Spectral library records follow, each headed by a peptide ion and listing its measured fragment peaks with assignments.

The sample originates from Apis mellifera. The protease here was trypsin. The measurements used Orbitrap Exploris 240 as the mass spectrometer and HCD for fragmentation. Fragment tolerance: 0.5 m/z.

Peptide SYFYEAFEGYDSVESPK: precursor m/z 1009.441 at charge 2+
147.24/21[y1]  157.19/8  159.21/13  169.24/8  175.23/9
181.14/9  183.27/11  185.18/20  186.20/12  187.24/12
199.20/9  201.25/14  204.15/12  217.24/10  223.19/100[a2]
224.17/8  226.24/16[y2-H2O]  227.23/9  228.24/10  229.20/10
233.20/41[b2-H2O]  234.21/12  235.24/8  244.24/59[y2]  245.23/11
247.21/9  251.20/85[b2]  252.20/12  261.19/31  262.15/13
265.21/10  277.17/15  283.21/60  284.22/14  293.18/29
294.11/8  301.21/8  304.21/8  311.21/37  312.26/12
325.20/10  330.22/8  331.30/49[y3]  332.22/9  334.28/10
341.22/9  342.23/8  348.23/10  353.17/19  362.20/10
364.14/23  369.26/10  380.24/23[b3-H2O]  395.25/9  398.29/44[b3]
399.23/10[b3 M+1]  401.22/10  405.21/10  413.19/8  423.28/10
424.26/11  432.23/9  433.32/9  440.27/20  441.23/8
442.29/14[y4-H2O]  447.25/17  448.26/8  460.33/27[y4]  466.25/9
500.34/9  509.43/9  511.28/10  512.32/9  516.26/12
533.20/8  534.25/10  543.27/8[b4-H2O]  559.39/14[y5]  612.27/8
633.33/8  646.42/32[y6]  647.39/11[y6 M+1]  672.38/8[b5-H2O]  690.37/10[b5]
761.44/19[b6 or y7]  762.40/8  821.43/8  822.41/10  924.49/10[y8]
981.55/49[y9]  982.53/19[y9 M+1]  1110.57/33[y10]  1111.63/13[y10 M+1]  1257.68/36[y11]
1258.69/14[y11 M+1]  1328.75/28[y12]  1329.74/14[y12 M+1]  1457.72/16[y13]  1458.81/8[y13 M+1]
Reliability: secure

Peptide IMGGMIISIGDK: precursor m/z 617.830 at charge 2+
120.22/73  129.13/28[y1-H2O]  130.06/17  136.12/42  147.23/20[y1]
157.14/15  159.14/21  166.14/23  169.21/90  170.13/11
171.18/8  173.15/12  175.23/22  183.23/62  185.20/21
186.17/10  187.11/12  197.20/15  199.21/17  201.21/19
211.19/63  213.16/17  215.18/22  217.21/91[a2]  218.07/8
225.10/10  226.18/22  227.19/22[b2-H2O]  228.22/14  229.20/13
230.13/9  233.16/12  240.22/11  242.20/11  243.25/26
244.18/10  245.21/26[b2]  246.09/23  249.18/15  255.15/13
257.15/9  261.22/10  262.23/19[y2]  263.17/9  272.19/12
274.18/10[a3]  277.13/13  279.22/15  283.33/11  284.21/10
297.25/10  301.22/17[y3-H2O]  302.19/10  312.12/9  314.18/12
315.13/9  319.20/24[y3]  328.22/10  331.23/13[a4]  339.30/23
340.27/100  341.19/12  342.23/14  353.13/9  355.12/8
356.21/12  357.31/9  358.22/10  359.17/27[b4]  360.18/10[b4 M+1]
371.23/11  373.24/13  377.17/14  390.11/9  391.17/12
402.31/12  414.27/9[y4-H2O]  415.22/10  419.29/15  425.29/18
427.26/8  428.22/14  432.25/20[y4]  453.31/27  486.25/9
490.25/9[b5]  495.22/9  504.35/21  505.28/9  519.35/39[y5]
520.39/16[y5 M+1]  541.24/10  632.38/16[y6]  695.34/12  745.47/11[y7]
858.43/9  973.57/8[b10]  990.66/32[y10]  991.61/21[y10 M+1]  1121.68/11[y11]
Reliability: secure

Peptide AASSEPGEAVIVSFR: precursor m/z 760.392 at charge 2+
129.16/19  130.08/6  136.14/12  143.15/21[b2]  147.19/9
155.12/10  157.14/8[y1-H2O]  159.16/6  165.15/5  173.11/5
175.15/16[y1]  182.24/8  183.23/20  185.15/5  187.19/9
199.23/10  200.14/5  201.14/10  211.20/6  212.15/8[b3-H2O]
213.17/6  215.16/5  216.15/4  217.10/5  227.25/8
228.17/5  230.12/10[b3]  231.20/4  240.13/5  253.09/4
254.20/4  258.18/6  268.11/5  270.19/6  271.25/4
272.19/5  281.21/8  282.18/6  283.20/11  284.22/20
285.22/8  286.17/18  287.29/5  288.23/4  296.22/8
299.18/12[b4-H2O]  300.18/6  304.16/5[y2-H2O]  312.26/5  314.22/6
329.36/5  339.30/5  341.15/10  342.19/4  355.22/19
356.19/10  357.14/8  358.22/9  359.18/13  365.21/4
375.14/4  383.18/7  392.23/5[y3-NH3]  400.16/6  409.26/11[y3]
410.16/9  426.30/6  427.29/4  428.28/7[b5-H2O]  433.23/4
454.27/10  455.20/4  508.42/9[y4]  509.32/6  529.30/4
538.27/7  539.43/4  567.19/5  621.48/14[y5]  622.37/13
720.45/5[y6]  721.52/12  791.58/13[y7]  792.55/14  793.56/4
851.47/7  920.61/4[y8]  921.51/5  977.54/7[y9]  978.61/18
979.68/4  998.50/5  1058.49/4  1074.68/45[y10]  1075.70/100
1076.66/45  1077.61/7  1144.69/5  1204.80/5  1291.79/5
Reliability: secure

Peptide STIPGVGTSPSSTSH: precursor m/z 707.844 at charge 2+
120.12/15  129.19/25  130.10/13  136.22/45  147.17/16
155.15/93  156.14/56  157.19/14  171.13/35[b2-H2O]  172.16/12
173.23/29  175.23/20  181.14/21  182.12/26  183.19/16
185.24/17  186.23/19  187.22/12  189.17/29[b2]  199.18/33
200.23/10  201.19/52  209.19/16  211.15/11  212.16/17
213.15/11  214.18/18  215.22/12  216.17/33  225.14/12[y2-H2O]
226.19/36  227.31/11  228.15/13  229.14/22  237.19/13
240.16/15  243.25/28[y2]  244.23/30  246.21/21  247.15/13
249.12/26  254.21/50  258.12/10  268.11/13  277.25/26
279.17/100  280.15/21  282.16/14  283.20/19  284.19/31[b3-H2O]
285.25/16  286.18/10  300.25/38  301.26/13  311.20/24
312.25/11  313.21/13  326.17/12  327.19/12  329.28/13
343.22/14  344.22/42[y3]  347.22/11  348.19/12  356.20/12
362.26/16  379.28/11  380.21/11  394.28/16  395.22/11
396.25/14  398.20/12  401.26/18  412.19/11  413.15/12
424.25/15  431.19/13[y4]  445.21/15  463.24/20  481.31/18
499.29/12  538.33/12  548.32/10  557.45/48[y12++]  578.23/10
615.37/81[y6]  616.34/21[y6 M+1]  689.34/11  690.27/14  702.37/41[y7]
703.32/11[y7 M+1]  803.36/21[y8]  860.51/66[y9]  861.50/20[y9 M+1]  959.46/17[y10]
998.53/15[y11-H2O]  1016.55/31[y11]  1017.49/12[y11 M+1]  1113.65/57[y12]  1114.57/28[y12 M+1]
Reliability: secure

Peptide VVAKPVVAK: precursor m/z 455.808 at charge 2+
101.15/8  102.08/14  110.11/87  120.17/14  129.20/100[y1-H2O]
130.16/46  136.13/24  138.12/7  141.18/9  143.20/8
147.20/49[y1]  156.17/8  157.13/6  158.14/8  159.14/9
169.24/18  171.23/82[a2]  172.23/10  173.20/6  175.20/20
178.21/10  181.17/6[b2-H2O]  183.22/10  185.25/8  186.24/11
187.20/18  195.06/9  197.19/28  199.23/36[b2]  200.21/32
201.17/9  207.16/7  209.17/5  213.19/8  215.24/10
218.21/15[y2]  219.24/6  223.18/81  225.18/5  226.28/10
227.21/7  228.17/7  229.14/5  231.09/6  241.17/7
242.18/5  243.17/7  244.20/10  245.15/7  246.20/9
251.22/33  253.23/7  254.19/8  258.21/6  262.20/15
270.19/8[b3]  290.26/9  296.24/27  297.23/6  299.22/6[y3-H2O]
301.26/8  317.31/18[y3]  325.27/9  326.14/5  327.15/5
329.26/9  333.27/14  352.18/10  353.22/8  367.29/15
368.24/9  379.35/6  385.29/10  393.26/8  396.27/7
406.38/13[y8++]  424.36/7  426.27/7  430.17/7  437.36/5
447.25/20  452.29/6  464.31/6  465.28/12  466.27/9
478.31/8  495.30/13[b5]  496.31/8  513.38/58[y5]  514.21/9[y5 M+1]
514.60/9  523.39/5  594.46/7[b6]  641.50/11[y6]  651.34/9
661.47/16  712.51/33[y7]  713.53/10[y7 M+1]  774.50/7  811.61/8[y8]
Reliability: secure